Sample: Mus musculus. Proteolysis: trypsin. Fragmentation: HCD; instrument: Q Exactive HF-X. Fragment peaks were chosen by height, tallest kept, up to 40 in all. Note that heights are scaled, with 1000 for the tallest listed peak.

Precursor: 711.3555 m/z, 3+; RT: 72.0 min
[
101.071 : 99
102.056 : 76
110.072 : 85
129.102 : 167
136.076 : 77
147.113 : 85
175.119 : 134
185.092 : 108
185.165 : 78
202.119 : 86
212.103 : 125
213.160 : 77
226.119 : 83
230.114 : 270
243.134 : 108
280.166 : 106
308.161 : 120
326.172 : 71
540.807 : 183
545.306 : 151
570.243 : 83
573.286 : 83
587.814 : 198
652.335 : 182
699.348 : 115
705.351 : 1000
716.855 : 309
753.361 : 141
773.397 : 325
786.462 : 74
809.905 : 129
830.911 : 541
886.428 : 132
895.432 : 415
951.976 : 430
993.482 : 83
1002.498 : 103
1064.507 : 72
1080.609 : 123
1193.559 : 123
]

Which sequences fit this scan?
QTLEDLEEGRTTVDQIER
P(correct): 99%
Other contenders: none found

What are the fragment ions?
101.071 [a1], 102.056 [imm(E)], 175.119 [y1], 202.119 [a2], 212.103 [b2-H2O], 230.114 [b2], 243.134 [internal-LE], 326.172 [b3-NH3], 545.306 [y4], 570.243 [b5-NH3], 587.814 [y10²⁺], 652.335 [y11²⁺], 705.351 [parent-H2O³⁺], 716.855 [y12²⁺], 773.397 [y13²⁺], 830.911 [y14²⁺], 886.428 [y15-H2O²⁺], 895.432 [y15²⁺], 951.976 [y16²⁺], 1002.498 [y17²⁺]

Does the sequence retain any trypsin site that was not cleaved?
Number missed: 1, directly after R10.